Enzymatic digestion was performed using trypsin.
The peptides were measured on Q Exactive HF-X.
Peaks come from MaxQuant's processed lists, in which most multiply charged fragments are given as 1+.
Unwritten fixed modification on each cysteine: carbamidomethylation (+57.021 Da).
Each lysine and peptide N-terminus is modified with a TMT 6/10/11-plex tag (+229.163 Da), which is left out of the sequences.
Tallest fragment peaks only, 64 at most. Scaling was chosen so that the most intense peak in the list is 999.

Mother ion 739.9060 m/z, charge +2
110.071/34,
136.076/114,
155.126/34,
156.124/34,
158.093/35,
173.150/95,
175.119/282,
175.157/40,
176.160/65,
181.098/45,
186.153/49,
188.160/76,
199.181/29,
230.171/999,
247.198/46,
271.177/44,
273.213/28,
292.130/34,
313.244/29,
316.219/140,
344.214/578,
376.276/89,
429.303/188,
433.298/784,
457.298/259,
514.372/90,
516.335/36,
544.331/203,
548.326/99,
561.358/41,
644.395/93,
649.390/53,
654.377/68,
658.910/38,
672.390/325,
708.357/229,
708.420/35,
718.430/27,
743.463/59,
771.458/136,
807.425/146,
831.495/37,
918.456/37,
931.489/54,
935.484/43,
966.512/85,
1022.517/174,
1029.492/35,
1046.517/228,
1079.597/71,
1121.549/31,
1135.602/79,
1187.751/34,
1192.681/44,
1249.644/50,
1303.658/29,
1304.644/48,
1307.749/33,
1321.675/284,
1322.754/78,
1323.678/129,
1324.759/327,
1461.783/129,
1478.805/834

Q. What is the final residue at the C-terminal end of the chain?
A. K (lysine).

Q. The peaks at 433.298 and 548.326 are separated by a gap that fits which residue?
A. Gap: 115.028 | Match: aspartate (D) | Residue mass: 115.027

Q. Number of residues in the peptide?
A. 9 residues.

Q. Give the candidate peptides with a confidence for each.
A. NLSQVCDGK (confidence 99%)

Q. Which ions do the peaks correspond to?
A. 376.276: y(1) +K; 433.298: y(2) +G; 548.326: y(3) +D; 708.357: y(4) +C; 807.425: y(5) +V; 935.484: y(6) +Q; 1022.517: y(7) +S; 1135.602: y(8) +L; 344.214: b(1) +N; 457.298: b(2) +L; 544.331: b(3) +S; 672.390: b(4) +Q; 771.458: b(5) +V; 931.489: b(6) +C; 1046.517: b(7) +D; 918.456: y(6)-NH3; 654.377: b(4)-H2O; 1029.492: b(7)-NH3; 316.219: a(1); 429.303: a(2); 516.335: a(3); 644.395: a(4); 743.463: a(5); 1478.805: precursor; 230.171: cleaved tag

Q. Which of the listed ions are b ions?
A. b1, b2, b3, b4, b5, b6 and b7.

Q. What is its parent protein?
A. Fatty acid synthase (FASN, P49327), residues 2463 to 2471.

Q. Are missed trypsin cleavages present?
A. None.

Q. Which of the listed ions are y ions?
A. y1, y2, y3, y4, y5, y6, y7 and y8.